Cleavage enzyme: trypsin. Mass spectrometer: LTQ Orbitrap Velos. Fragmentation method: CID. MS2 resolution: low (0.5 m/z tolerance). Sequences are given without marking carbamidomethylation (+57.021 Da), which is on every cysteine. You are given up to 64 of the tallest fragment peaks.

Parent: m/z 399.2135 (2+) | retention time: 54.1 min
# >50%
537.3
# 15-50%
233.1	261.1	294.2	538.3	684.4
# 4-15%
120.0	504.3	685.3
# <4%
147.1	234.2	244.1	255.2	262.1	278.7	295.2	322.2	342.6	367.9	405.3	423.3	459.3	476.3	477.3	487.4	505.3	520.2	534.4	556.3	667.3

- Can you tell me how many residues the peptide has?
  The peptide has 7 residues.

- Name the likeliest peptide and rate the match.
  LM[Oxidation]SGVFK
Match probability: 98%

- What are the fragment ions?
  120.0 (Imm-F), 147.1 (y(1)), 233.1 (a(2)), 261.1 (b(2)), 294.2 (y(2)), 504.3 (b(5)), 505.3 (b(5) isotope), 520.2 (y(5)-NH3), 537.3 (y(5)), 538.3 (y(5) isotope), 684.4 (y(6)), 685.3 (y(6) isotope)

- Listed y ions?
  y1, y2, y5 and y6.

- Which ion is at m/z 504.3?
  At m/z 504.3: b(5), corresponding to the first 5 residues (LMSGV), charge 1+.